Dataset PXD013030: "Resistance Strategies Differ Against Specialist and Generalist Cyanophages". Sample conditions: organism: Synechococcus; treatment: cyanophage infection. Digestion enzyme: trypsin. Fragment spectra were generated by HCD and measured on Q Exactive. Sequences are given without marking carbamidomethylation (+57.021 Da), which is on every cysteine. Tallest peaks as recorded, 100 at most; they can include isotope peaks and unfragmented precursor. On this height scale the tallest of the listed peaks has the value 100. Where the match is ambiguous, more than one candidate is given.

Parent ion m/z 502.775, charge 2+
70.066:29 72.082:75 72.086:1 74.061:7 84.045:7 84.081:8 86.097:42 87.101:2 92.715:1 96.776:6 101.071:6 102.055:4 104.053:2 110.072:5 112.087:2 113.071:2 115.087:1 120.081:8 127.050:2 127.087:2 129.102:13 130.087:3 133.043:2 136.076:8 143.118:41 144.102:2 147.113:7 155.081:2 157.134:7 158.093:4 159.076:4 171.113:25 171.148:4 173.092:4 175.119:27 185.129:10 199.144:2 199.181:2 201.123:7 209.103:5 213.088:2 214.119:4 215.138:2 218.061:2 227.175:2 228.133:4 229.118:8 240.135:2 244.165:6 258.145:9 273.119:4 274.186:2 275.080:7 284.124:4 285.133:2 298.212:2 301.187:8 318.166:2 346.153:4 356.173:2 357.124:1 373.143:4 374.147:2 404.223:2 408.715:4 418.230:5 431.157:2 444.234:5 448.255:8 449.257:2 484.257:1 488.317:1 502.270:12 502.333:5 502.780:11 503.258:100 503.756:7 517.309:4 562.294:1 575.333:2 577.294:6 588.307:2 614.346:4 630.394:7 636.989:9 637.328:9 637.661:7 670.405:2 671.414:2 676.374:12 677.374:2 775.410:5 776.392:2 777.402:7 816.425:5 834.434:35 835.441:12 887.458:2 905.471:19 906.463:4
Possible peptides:
1. VAGTVEFGPK: 99%
Molecular formula: C46H73N11O14
Monoisotopic mass: 1003.5338 Da
Explained intensity: 49%
Bond coverage: 9 of 9
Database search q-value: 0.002
Measured neutral mass: 1003.535 Da
Ion assignments:
147.11: y1
244.17: y2
301.19: y3
448.26: y4
577.29: y5
676.37: y6
777.40: y7
834.43: y8
905.47: y9
171.11: b2
228.13: b3
129.10: y1-18
130.09: y1-17
816.43: y8-18
408.72: y8-18^2
887.46: y9-18
444.23: y9-18^2
143.12: a2
127.09: internal GP-28
155.08: internal GP
159.08: internal GT
201.12: internal TV
229.12: internal VE
240.14: internal GTV-18
258.15: internal GTV
70.07: Imm-P
72.08: Imm-V
74.06: Imm-T
84.05: Imm-E-18
84.08: Imm-K-17
102.06: Imm-E
120.08: Imm-F
449.26: y4 M+1
677.37: y6 M+1
835.44: y8 M+1